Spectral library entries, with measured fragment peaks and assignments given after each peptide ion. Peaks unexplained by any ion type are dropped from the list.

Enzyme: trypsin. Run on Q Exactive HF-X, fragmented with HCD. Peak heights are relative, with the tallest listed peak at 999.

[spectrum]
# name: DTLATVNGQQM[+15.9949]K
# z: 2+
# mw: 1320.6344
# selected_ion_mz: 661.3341
129.1039 (Intensität 454) y_1-H2O
130.0883 (Intensität 129) y_1-NH3
147.1147 (Intensität 240) y_1
173.0934 (Intensität 96) AT internal
185.1297 (Intensität 88) LA internal
189.0893 (Intensität 200) a_2
199.0739 (Intensität 188) b_2-H2O
201.1250 (Intensität 102) TV internal
215.1408 (Intensität 80) TL internal
217.0846 (Intensität 540) b_2
286.1780 (Intensität 96) TLA internal
294.1510 (Intensität 169) y_2
312.1592 (Intensität 999) b_3-H2O
330.1701 (Intensität 538) b_3
401.2086 (Intensität 243) b_4
404.1994 (Intensität 91) y_3-H2O
422.2078 (Intensität 100) y_3
484.2451 (Intensität 263) b_5-H2O
487.7456 (Intensität 116) y_9-H2O²⁺
502.2527 (Intensität 98) b_5
543.2918 (Intensität 106) y_5-CH4SO
583.3170 (Intensität 146) b_6-H2O
607.2947 (Intensität 323) y_5
652.8228 (Intensität 108) precursor-NH3²⁺
657.3387 (Intensität 268) y_6-CH4SO
704.3087 (Intensität 82) y_6-NH3
721.3373 (Intensität 657) y_6
756.4091 (Intensität 177) y_7-CH4SO
820.4083 (Intensität 377) y_7
857.4576 (Intensität 295) y_8-CH4SO
921.4547 (Intensität 646) y_8
928.4971 (Intensität 180) y_9-CH4SO
992.4916 (Intensität 427) y_9
ID confidence: near certain

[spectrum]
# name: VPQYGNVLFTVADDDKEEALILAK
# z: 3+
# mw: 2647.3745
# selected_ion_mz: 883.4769
101.0726 (Intensität 155) imm. Q
120.0824 (Intensität 146) imm. F
129.1040 (Intensität 171) y_1-H2O
130.0881 (Intensität 69) y_1-NH3
147.1147 (Intensität 177) y_1
169.1357 (Intensität 236) a_2
197.1310 (Intensität 168) b_2
218.1526 (Intensität 238) y_2
325.1918 (Intensität 127) b_3
331.2382 (Intensität 234) y_3
389.1869 (Intensität 139) PQY internal
444.3246 (Intensität 86) y_4
460.2610 (Intensität 66) a_4
488.2578 (Intensität 108) b_4
565.3349 (Intensität 70) y_10²⁺
622.8472 (Intensität 76) y_11²⁺
659.3192 (Intensität 127) b_6
715.8807 (Intensität 88) y_13²⁺
758.3881 (Intensität 111) b_7
815.9404 (Intensität 89) y_15²⁺
850.4554 (Intensität 999) y_23³⁺
871.4788 (Intensität 90) b_8
886.5352 (Intensität 95) y_8
889.4735 (Intensität 143) y_16²⁺
946.0191 (Intensität 195) y_17²⁺
1081.0874 (Intensität 279) y_20²⁺
1162.6254 (Intensität 382) y_21²⁺
1226.6522 (Intensität 137) y_22²⁺
1359.7168 (Intensität 107) y_12
1430.7512 (Intensität 164) y_13
1630.8754 (Intensität 61) y_15
ID confidence: near certain